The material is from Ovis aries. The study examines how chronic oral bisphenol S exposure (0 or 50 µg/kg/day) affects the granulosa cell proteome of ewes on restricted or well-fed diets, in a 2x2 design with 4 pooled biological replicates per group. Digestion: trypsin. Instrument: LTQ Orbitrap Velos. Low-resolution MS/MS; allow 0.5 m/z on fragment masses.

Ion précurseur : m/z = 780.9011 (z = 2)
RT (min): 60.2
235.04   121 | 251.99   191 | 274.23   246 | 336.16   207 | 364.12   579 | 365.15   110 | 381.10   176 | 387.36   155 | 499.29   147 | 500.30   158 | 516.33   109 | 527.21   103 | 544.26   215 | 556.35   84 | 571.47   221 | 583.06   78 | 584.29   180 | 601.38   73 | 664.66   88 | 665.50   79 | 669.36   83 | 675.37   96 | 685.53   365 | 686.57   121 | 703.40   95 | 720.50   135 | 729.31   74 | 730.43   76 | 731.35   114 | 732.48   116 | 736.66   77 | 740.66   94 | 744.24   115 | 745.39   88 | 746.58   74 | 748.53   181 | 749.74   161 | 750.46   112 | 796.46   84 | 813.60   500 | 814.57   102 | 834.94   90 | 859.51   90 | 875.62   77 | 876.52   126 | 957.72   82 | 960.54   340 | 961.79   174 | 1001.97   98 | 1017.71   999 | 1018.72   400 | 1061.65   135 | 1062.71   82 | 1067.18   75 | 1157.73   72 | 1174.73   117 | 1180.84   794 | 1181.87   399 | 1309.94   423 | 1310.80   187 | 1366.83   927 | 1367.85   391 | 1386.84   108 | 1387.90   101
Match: (cam)-HGEYGFQNALIVR
Conf.: moderate, 70%
Could also be: H(cam)GEYGFQNALIVR, very weak, 20%
Too few site-determining ions to place the modification firmly.
Annotation (best match): y9 (1017.71); y12 (1366.83); y10 (1180.84); y7 (813.60); y11 (1309.94); y9 isotope (1018.72); y10 isotope (1181.87); y12 isotope (1367.85); y6 (685.53); y8 (960.54); y2 (274.23); y5 (571.47); b4 (544.26); y11 isotope (1310.80); b6 (748.53); b3 (381.10); y4 (500.30); y3 (387.36); b9 (1061.65); b7 (876.52); y6 isotope (686.57); b10 (1174.73); a4 (516.33); b12 (1386.84); y7 isotope (814.57); b12 isotope (1387.90); b7-NH3 (859.51); b9 isotope (1062.71); b6-H2O (730.43); b5 (601.38); b10-NH3 (1157.73)